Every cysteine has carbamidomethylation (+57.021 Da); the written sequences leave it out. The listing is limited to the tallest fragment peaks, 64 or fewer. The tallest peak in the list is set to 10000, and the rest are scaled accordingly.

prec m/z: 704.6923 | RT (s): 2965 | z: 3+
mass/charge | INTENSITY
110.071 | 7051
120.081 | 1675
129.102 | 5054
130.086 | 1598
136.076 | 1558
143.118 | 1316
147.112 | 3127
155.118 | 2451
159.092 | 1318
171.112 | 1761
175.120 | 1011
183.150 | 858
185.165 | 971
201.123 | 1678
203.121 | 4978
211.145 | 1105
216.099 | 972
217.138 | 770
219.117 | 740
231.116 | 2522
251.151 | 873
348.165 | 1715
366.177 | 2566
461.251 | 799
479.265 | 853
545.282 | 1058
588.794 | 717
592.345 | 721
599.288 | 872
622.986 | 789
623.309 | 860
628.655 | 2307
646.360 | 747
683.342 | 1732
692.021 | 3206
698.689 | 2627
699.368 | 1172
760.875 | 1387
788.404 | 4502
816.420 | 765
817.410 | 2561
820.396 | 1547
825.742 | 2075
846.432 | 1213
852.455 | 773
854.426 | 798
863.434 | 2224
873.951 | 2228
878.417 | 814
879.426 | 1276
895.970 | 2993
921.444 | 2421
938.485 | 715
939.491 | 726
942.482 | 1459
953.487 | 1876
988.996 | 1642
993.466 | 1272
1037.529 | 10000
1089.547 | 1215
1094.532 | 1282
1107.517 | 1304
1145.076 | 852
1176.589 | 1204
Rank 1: EVHLILYHWTHSFSSQK
Confidence: 0.99
Could also be: none found
Formula: C99H142N26O26; Calculated mass: 2111.0589 Da; Mass error: -1.8 ppm; Share of listed intensity explained: 42%; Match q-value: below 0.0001; Precursor neutral mass: 2111.055 Da; Order not fixed by the main ion series: E1-V2, L6-H8, S12-Q16
Assigned peaks: Imm-H 110.071; Imm-F 120.081; y1-H2O 129.102; y1-NH3 130.086; Imm-Y 136.076; y1 147.112; Imm-W 159.092; a2 201.123; b3-H2O 348.165; b3 366.177; b4-H2O 461.251; b4 479.265; b5 592.345; y15^3 628.655; y6 683.342; prec-H2O^3 698.689; y12^2 760.875; y13^2 817.410; y7 820.396; y14^2 873.951; y8 921.444; y15^2 942.482; y9 1107.517

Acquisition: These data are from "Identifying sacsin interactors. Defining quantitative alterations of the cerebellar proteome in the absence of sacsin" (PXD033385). Species listed for the study: Homo sapiens and Mus musculus. The sample: strain: C57BL/6; material: cerebellum; genotype: wild type; extract: whole tissue lysate (8 M urea); method: Orbitrap Exploris 480. Digestion of the proteins employed trypsin. Frag. method: HCD.